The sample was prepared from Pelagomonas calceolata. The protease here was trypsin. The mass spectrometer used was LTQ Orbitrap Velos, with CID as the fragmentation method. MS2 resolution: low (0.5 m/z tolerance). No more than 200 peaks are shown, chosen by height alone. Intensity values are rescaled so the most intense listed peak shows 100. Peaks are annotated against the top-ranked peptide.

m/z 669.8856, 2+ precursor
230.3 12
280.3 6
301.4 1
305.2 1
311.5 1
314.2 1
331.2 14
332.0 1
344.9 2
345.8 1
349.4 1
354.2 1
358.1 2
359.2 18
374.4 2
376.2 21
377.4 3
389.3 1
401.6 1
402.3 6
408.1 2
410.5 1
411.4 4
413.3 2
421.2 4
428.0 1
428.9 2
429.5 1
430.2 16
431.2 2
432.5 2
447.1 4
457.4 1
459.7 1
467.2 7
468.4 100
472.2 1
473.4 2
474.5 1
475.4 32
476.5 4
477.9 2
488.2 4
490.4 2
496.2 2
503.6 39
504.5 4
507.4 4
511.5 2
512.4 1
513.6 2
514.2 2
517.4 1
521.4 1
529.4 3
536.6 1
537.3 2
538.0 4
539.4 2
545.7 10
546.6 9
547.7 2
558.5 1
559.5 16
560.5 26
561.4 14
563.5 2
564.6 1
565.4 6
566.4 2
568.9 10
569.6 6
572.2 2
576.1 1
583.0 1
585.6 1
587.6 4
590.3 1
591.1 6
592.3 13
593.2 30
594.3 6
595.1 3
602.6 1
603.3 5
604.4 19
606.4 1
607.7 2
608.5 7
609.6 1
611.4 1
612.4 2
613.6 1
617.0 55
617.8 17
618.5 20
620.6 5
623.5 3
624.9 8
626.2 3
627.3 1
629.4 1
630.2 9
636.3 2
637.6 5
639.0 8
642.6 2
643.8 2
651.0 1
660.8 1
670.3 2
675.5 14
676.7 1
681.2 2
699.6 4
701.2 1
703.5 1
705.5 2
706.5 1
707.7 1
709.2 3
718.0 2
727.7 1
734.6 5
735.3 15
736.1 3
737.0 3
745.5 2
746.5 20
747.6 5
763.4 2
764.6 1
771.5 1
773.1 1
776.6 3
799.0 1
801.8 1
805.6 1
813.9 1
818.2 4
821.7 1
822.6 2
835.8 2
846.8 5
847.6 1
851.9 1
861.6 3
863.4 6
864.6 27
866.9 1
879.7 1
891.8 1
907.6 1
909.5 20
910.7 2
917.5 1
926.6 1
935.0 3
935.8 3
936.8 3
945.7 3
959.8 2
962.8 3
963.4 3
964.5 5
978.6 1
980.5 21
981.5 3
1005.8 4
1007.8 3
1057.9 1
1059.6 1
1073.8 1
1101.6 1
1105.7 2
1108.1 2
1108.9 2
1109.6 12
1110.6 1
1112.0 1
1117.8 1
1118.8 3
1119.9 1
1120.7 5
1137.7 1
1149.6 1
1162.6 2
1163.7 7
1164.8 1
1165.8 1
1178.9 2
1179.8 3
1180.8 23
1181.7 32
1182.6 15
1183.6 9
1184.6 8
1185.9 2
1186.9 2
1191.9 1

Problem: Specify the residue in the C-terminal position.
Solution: Lysine [K].

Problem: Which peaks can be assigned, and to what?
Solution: 376.2 (y1 +K(+229.16)) | 475.4 (y2 +V) | 604.4 (y3 +E) | 675.5 (y4 +A) | 746.5 (y5 +A) | 909.5 (y6 +Y) | 980.5 (y7 +A) | 359.2 (b1 +(+229.16)-E) | 430.2 (b2 +A) | 593.2 (b3 +Y) | 735.3 (b5 +AA) | 963.4 (b7 +EV) | 331.2 (a1) | 402.3 (a2) | 377.4 (y1 M+1) | 431.2 (b2 M+1) | 476.5 (y2 M+1) | 594.3 (b3 M+1) | 676.7 (y4 M+1) | 736.1 (b5 M+1) | 747.6 (y5 M+1) | 981.5 (y7 M+1)

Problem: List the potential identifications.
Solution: (+229.16)-EAYAAEVK(+229.16) (very strong)

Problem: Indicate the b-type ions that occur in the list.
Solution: b1, b2, b3, b5 and b7.

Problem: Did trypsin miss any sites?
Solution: No missed cleavages.

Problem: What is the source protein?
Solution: HMG box domain-containing protein (PECAL_4P05760, A0A8J2SK47), residues 79 to 86.